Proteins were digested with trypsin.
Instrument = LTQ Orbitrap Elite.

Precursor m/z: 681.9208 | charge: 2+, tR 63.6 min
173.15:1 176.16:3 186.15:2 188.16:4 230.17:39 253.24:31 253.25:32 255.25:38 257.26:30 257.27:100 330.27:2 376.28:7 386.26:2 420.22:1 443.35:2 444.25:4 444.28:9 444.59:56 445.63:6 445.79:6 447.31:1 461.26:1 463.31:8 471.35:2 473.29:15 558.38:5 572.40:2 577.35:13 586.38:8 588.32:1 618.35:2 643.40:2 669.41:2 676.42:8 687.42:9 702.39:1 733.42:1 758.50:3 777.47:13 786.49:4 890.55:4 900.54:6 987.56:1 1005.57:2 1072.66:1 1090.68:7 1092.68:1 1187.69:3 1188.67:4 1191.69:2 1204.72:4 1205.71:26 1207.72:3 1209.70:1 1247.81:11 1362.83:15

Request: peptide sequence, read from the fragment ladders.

Taking the precursor at m/z 681.9208 with its charge of 2+, we get a neutral mass of 1361.827 Da.

Series: y; read from: C-terminus; start: water plus a proton (19.018):
y1 376.28: +357.26 = K(+229.16)
y2 463.31: +87.03 = S
y3 577.35: +114.04 = N
y4 676.42: +99.07 = V
y5 777.47: +101.05 = T
y6 890.55: +113.08 = L/I
y7 1247.81: +357.26 = K(+229.16)
Interval from the last y ion to the full peptide (MH+): 115.02 = D

Take a proton (1.007) as the start and read the b series from the N-terminus:
b2 473.29: +472.28 = possibly D + K(+229.16)
b3 586.38: +113.09 = L/I
b4 687.42: +101.04 = T
b5 786.49: +99.07 = V
b6 900.54: +114.05 = N
b7 987.56: +87.02 = S
From the last b ion to the whole peptide (MH+ - H2O): 357.26 = K(+229.16)

For the matched peptide, DK[TMT6plex]ITVNSK[TMT6plex], the calculated mass is 1361.828 Da. Caveat: nothing in these steps tells L from I.

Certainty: 0.99
Ion assignments:
y(1) 376.28
y(2) 463.31
y(3) 577.35
y(4) 676.42
y(5) 777.47
y(6) 890.55
y(7) 1247.81
b(2) 473.29
b(3) 586.38
b(4) 687.42
b(5) 786.49
b(6) 900.54
b(7) 987.56
b(4)-H2O 669.41
a(3) 558.38
a(5) 758.50
prec 1362.83
int K[TMT6plex]IT 572.40
cleaved tag 230.17